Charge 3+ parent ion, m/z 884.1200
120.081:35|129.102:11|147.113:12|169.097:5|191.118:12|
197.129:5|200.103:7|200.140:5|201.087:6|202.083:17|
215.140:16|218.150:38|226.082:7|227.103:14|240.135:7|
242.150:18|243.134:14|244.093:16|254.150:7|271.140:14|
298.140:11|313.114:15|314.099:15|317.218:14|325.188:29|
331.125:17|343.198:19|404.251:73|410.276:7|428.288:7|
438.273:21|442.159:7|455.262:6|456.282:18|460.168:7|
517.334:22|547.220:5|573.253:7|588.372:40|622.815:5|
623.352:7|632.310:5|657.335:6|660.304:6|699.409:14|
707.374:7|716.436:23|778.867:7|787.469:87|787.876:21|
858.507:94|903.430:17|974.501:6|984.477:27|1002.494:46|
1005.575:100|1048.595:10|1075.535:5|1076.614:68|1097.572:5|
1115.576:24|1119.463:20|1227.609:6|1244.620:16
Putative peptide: AGLTLGQM[Oxidation]DVIESNEAFAAQALSVAK (very strong, 99%)
Elemental formula: C114H188N30O40S
Theoretical neutral mass: 2649.3320 Da
Explained intensity: 84%
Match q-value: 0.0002
Protein: Acetyl-CoA acetyltransferase (THSYN_06770, A0A2K8U520)
Species: Candidatus Thiodictyon
Residues whose order the peaks leave open: A1-L3, G6-D9, S13-E15
Ion assignments:
m/z 1005.575: y10
m/z 858.507: y9
m/z 787.469: y8
m/z 404.251: y4
m/z 1076.614: y11
m/z 1002.494: b10
m/z 588.372: y6
m/z 218.150: y2
m/z 120.081: immonium F
m/z 325.188: b4-18
m/z 984.477: b10-18
m/z 1115.576: b11
m/z 716.436: y7
m/z 517.334: y5
m/z 438.273: b5-18
m/z 343.198: b4
m/z 242.150: b3
m/z 456.282: b5
m/z 903.430: b9
m/z 331.125: ESN internal
m/z 202.083: SN internal
m/z 1244.620: b12
m/z 244.093: NE internal
m/z 215.140: LT internal
m/z 313.114: ESN-18 internal
m/z 699.409: y7-17
m/z 317.218: y3
m/z 243.134: IE internal
m/z 271.140: AAQ internal
m/z 147.113: y1
m/z 129.102: y1-18
m/z 200.103: AQ internal
m/z 460.168: ESNE internal
m/z 428.288: a5
m/z 226.082: NE-18 internal
m/z 623.352: b7-18
m/z 974.501: a10
m/z 201.087: EA internal
m/z 1097.572: b11-18
m/z 200.140: y2-18
m/z 197.129: LT-18 internal

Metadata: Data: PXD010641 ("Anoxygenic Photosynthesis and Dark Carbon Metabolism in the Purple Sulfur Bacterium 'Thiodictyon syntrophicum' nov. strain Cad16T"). Taxon: Candidatus Thiodictyon syntrophicum str. Cad16. Recorded for this sample: strain: Cad16T; genome: GCA_002813775.1; material: cells from in situ dialysis bag culture; medium: autotrophic Pfennig's medium II; setting: Lake Cadagno chemocline, in situ. Digested with trypsin. Acquired on Q Exactive with HCD.